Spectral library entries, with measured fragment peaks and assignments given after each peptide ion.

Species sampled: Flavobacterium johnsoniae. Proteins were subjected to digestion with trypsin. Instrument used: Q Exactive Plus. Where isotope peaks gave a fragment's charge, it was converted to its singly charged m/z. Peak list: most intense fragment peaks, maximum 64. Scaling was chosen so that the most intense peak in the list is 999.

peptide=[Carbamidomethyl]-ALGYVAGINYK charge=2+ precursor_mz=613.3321
214.155[999] a2,
86.097[622] immonium L/I,
984.512[590] y9,
101.071[420] a1,
136.075[384] immonium Y,
665.360[272] y6,
242.149[232] b2,
357.066[220],
764.425[190] y7,
299.171[177] b3,
594.324[171] y5,
129.102[166] y1-18,
424.217[162] y3,
120.081[147],
147.112[128] y1,
159.091[102],
249.159[94],
927.503[81] y8,
87.056[77] immonium N,
251.104[76],
138.091[75],
356.070[74],
169.133[69],
130.086[63] y1-17,
958.523[55],
816.419[51],
434.237[51] a4,
310.175[49] y2,
110.071[44],
230.077[42],
102.055[42],
1097.588[41] y10,
462.231[40] b4,
204.134[39],
202.082[39],
355.069[39],
157.060[39],
167.094[38],
130.065[37],
143.118[37] internal LG-28,
561.297[37] b5,
883.402[34],
420.221[34],
720.354[33],
185.055[33],
448.217[33] internal GINY,
129.066[32] b1,
175.120[32],
174.054[31],
285.155[30] internal GIN,
197.128[30],
88.040[30],
241.092[29],
929.491[29],
407.191[28] y3-17,
171.112[28] internal LG,
201.123[28],
193.097[27],
174.088[27],
1168.536[25],
588.310[25],
693.350[25],
200.138[24],
861.480[24]
P(correct): 85%

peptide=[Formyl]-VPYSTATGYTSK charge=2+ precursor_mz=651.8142
359.027[999],
355.069[381],
136.075[346] immonium Y,
373.134[321],
225.123[307] b2,
429.086[296],
915.440[246] y9,
129.102[243] y1-18,
244.092[241],
120.081[235],
147.112[208] y1,
239.095[193],
167.055[162],
216.097[148],
787.395[138],
215.139[132],
225.043[126],
233.127[124],
243.133[117],
143.118[115],
828.401[111] y8,
102.055[107],
656.321[100] y6,
1078.498[95] y10,
130.086[94] y1-17,
381.213[93],
294.180[91],
727.359[90] y7,
110.071[90],
299.061[88],
340.150[79],
900.478[71],
335.192[71] y3,
173.128[68],
101.071[67],
588.282[64] y11^2+,
285.009[63],
341.016[62],
201.123[61],
159.091[60],
605.325[56],
138.091[55],
579.275[54] y11-18^2+,
555.274[53] y5,
166.086[53],
217.134[52],
187.144[51],
235.143[51],
175.119[50],
418.995[48],
221.084[47],
159.076[46],
185.165[45],
199.070[44],
358.162[42],
271.126[40],
388.185[40] b3,
1001.528[38],
167.092[37],
717.372[35],
171.076[35],
149.044[34],
537.303[34],
646.328[33]
P(correct): 85%

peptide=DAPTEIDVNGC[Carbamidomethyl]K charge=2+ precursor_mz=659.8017
1132.533[999] y10,
870.499[815],
692.295[697] y6,
328.148[596] internal PTE,
805.378[497] y7,
1035.460[489] y9,
129.102[478] y1-18,
892.466[474],
934.418[473] y8,
178.053[458],
311.135[415],
199.108[373],
791.421[318],
159.076[308] a2,
210.025[302],
171.112[297],
120.081[263],
1036.478[250],
651.336[218],
577.277[218] y5,
279.133[216],
410.202[210],
478.208[209] y4,
605.305[208],
228.097[198],
101.071[182],
842.495[169],
935.439[157],
1045.450[157],
97.838[154],
605.797[154],
310.138[152] internal PTE-18,
229.117[148],
1279.144[134],
880.646[127],
364.164[126] y3,
633.340[126],
173.128[117],
311.848[112],
286.293[111],
532.353[111],
214.119[109],
147.113[107] y1,
160.042[104]
P(correct): 99%